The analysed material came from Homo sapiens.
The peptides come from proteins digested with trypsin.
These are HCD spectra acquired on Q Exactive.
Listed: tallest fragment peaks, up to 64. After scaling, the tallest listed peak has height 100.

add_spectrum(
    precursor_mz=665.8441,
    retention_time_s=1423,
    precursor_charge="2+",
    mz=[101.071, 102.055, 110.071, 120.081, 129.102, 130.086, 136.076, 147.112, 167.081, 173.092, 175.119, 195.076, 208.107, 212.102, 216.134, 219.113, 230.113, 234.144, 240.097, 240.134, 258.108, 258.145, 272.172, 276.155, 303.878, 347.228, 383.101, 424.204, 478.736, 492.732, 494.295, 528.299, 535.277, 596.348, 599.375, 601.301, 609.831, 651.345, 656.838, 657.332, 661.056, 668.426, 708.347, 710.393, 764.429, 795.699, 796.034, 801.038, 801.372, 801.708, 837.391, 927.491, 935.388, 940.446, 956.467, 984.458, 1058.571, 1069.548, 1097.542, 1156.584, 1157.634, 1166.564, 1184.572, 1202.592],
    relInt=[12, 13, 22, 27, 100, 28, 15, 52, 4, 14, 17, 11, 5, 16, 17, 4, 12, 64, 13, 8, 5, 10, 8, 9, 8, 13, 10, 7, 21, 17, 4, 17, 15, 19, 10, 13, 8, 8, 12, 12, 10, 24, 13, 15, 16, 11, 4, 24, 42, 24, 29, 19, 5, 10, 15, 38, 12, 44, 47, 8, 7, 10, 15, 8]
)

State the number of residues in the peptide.
Residue count: 10.

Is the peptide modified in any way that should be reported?
No modification to report.

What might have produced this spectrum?
RKMYEEFLSK
Est. probability: 0.99

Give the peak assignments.
  102.055 E immonium
  120.081 F immonium
  129.102 y1-H2O
  130.086 y1-NH3
  136.076 Y immonium
  147.112 y1
  216.134 y2-H2O
  234.144 y2
  347.228 y3
  492.732 b7++
  494.295 y4
  656.838 parent-H2O++
  657.332 parent-NH3++
  708.347 b5
  837.391 b6
  956.467 a7
  984.458 b7
  1069.548 a8
  1097.542 b8
  1156.584 a9
  1166.564 b9-H2O
  1184.572 b9

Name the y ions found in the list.
y1, y2, y3 and y4.